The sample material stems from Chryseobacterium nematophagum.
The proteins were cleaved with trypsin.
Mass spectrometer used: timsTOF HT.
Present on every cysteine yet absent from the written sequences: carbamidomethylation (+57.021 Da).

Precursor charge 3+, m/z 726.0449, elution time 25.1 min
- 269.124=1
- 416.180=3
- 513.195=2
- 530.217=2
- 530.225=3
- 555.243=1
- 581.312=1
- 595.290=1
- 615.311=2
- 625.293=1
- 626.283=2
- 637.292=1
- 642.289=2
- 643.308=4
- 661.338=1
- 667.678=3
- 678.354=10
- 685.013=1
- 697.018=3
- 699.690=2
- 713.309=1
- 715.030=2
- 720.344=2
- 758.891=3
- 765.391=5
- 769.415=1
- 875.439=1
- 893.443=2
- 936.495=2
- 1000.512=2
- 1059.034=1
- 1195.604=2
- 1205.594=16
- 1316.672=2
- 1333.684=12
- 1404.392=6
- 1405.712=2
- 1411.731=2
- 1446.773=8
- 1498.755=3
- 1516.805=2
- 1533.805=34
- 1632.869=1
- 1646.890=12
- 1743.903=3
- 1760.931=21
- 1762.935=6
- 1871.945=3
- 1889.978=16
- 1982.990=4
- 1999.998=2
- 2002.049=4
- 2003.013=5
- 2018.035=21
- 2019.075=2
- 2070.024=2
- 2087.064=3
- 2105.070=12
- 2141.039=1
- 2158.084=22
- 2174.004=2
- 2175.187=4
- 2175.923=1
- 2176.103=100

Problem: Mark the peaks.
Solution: [(581.312, "y4+"), (678.354, "y5+"), (765.391, "y6+"), (893.443, "y7+"), (1205.594, "y10+"), (1333.684, "y11+"), (1446.773, "y12+"), (1533.805, "y13+"), (1646.890, "y14+"), (1760.931, "y15+"), (1889.978, "y16+"), (2018.035, "y17+"), (2105.070, "y18+"), (416.180, "b4+"), (530.217, "b5+"), (643.308, "b6+"), (1411.731, "b13+"), (1498.755, "b14+"), (661.338, "y5-NH3+"), (875.439, "y7-H2O+"), (1316.672, "y11-NH3+"), (758.891, "y13-NH3++"), (1743.903, "y15-NH3+"), (1000.512, "y17-H2O++"), (2087.064, "y18-H2O+"), (269.124, "b3-H2O+"), (513.195, "b5-NH3+"), (625.293, "b6-H2O+"), (626.283, "b6-NH3+"), (713.309, "b7-NH3+"), (615.311, "a6+"), (2176.103, "parent+")]

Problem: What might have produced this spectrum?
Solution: ASQENISLKPTNQSPYDRK (confident, 99%)

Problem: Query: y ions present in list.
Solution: y4, y5, y6, y7, y10, y11, y12, y13, y14, y15, y16, y17 and y18.

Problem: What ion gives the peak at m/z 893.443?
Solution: m/z: 893.443 | Ion: y7+ | Description: the last 7 residues (QSPYDRK), charge 1+